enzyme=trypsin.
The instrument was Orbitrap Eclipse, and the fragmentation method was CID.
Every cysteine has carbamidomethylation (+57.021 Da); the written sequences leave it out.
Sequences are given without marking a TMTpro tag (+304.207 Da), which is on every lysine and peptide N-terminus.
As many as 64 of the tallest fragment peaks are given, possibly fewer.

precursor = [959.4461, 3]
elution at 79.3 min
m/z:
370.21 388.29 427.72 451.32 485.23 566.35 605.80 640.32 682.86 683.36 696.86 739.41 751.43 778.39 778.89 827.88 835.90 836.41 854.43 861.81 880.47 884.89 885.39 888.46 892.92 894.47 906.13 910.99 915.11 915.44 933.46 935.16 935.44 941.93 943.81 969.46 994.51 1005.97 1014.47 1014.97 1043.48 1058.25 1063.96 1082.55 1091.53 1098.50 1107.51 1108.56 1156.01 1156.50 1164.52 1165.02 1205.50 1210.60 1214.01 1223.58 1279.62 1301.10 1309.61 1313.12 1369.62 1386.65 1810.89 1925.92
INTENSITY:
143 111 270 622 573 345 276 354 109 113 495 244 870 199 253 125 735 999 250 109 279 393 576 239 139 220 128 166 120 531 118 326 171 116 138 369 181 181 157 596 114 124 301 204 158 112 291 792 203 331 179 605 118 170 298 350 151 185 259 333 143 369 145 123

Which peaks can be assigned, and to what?
451.32: y1 +K, 566.35: y2 +D, 751.43: y4 +GQ, 880.47: y5 +E, 994.51: y6 +N, 1108.56: y7 +N, 1223.58: y8 +D, 1386.65: y9 +Y, 739.41: b3 +RYD, 370.21: b3++, 854.43: b4 +D, 427.72: b4++, 969.46: b5 +D, 485.23: b5++, 1082.55: b6 +I, 1210.60: b7 +Q, 605.80: b7++, 884.89: b11++, 1091.53: y7-NH3, 1369.62: y9-NH3, 1279.62: b8-H3PO4, 640.32: b8-H3PO4++, 696.86: b9-H3PO4++, 778.39: b10-H3PO4++, 835.90: b11-H3PO4++, 892.92: b12-H3PO4++, 1014.47: b14-H3PO4++, 1164.52: b17-H3PO4++, 778.89: b10-H3PO4++ isotope, 836.41: b11-H3PO4++ isotope, 885.39: b11++ isotope

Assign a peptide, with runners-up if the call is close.
RYDDDIQS(+79.97)IYDNNEGQDK - secure, 99%

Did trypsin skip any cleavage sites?
1 left uncut: after R1.